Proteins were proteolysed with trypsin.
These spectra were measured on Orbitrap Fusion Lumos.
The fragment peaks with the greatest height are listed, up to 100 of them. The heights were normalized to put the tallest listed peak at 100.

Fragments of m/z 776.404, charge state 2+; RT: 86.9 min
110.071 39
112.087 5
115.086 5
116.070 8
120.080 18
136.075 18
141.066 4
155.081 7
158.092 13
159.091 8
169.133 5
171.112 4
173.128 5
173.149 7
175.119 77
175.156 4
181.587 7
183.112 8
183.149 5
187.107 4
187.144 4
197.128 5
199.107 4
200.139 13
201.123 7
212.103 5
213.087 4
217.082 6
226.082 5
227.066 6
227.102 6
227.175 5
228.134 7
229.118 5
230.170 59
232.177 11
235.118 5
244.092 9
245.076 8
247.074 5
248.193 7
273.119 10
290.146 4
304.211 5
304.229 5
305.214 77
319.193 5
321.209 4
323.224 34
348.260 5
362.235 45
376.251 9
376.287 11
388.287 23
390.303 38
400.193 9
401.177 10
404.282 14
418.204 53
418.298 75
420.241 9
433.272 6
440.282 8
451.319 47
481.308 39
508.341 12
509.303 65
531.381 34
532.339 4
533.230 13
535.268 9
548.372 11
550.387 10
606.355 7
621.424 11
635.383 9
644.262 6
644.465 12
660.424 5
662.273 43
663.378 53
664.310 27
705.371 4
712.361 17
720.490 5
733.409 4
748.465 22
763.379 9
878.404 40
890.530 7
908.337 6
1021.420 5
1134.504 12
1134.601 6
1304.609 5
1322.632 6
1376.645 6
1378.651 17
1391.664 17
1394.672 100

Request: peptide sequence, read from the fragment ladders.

The precursor ion at m/z 776.404 carries charge 2+, so its neutral mass is 1550.793 Da.

y ladder as read from the C-terminus, with water plus a proton (19.018) as the base:
y1 175.119: +156.101 = R
y2 290.146: +115.027 = D
y3 418.204: +128.058 = Q
y4 533.230: +115.026 = D
y5 662.273: +129.043 = E
y7 908.337: +246.064 = a gap consistent with D + M
y8 1021.420: +113.083 = L/I
y9 1134.504: +113.084 = L/I
What remains between the final y ion and the whole peptide (MH+)? 417.30 = L/I with the terminal +304.21

b series, N-terminal end first, starting from the mass of a proton (1.007):
b1 418.298: +417.291 = L/I with the terminal +304.21
b2 531.381: +113.083 = L/I
b3 644.465: +113.084 = L/I
b5 890.530: +246.065 = a gap consistent with D + M
b7 1134.601: +244.071 = a gap consistent with D + E, or M(+15.99) + P
MH+ - H2O - last b ion: 399.19 = a stretch that the mass alone does not identify

What the steps support is (tmtpro)-LLL(246.065 Da)EDQDR; they leave the rest open. Each L may be isoleucine.

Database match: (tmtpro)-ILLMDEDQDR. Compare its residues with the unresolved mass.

246.065: MD, 246.067 by calculation
Calculated mass 1550.793 Da; observed 1550.793 Da.

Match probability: 99%
Fragment matches:
| m/z | ion |
|---|---|
| 112.087 | imm R-NH3 |
| 158.092 | y1-NH3 |
| 175.119 | y1 |
| 273.119 | y2-NH3 |
| 290.146 | y2 |
| 305.214 | intact tag |
| 390.303 | a1 |
| 400.193 | y3-H2O |
| 401.177 | y3-NH3 |
| 418.204 | y3 |
| 418.298 | b1 |
| 531.381 | b2 |
| 533.230 | y4 |
| 644.262 | y5-H2O |
| 644.465 | b3 |
| 662.273 | y5 |
| 890.530 | b5 |
| 908.337 | y7 |
| 1021.420 | y8 |
| 1134.504 | y9 |
| 1134.601 | b7 |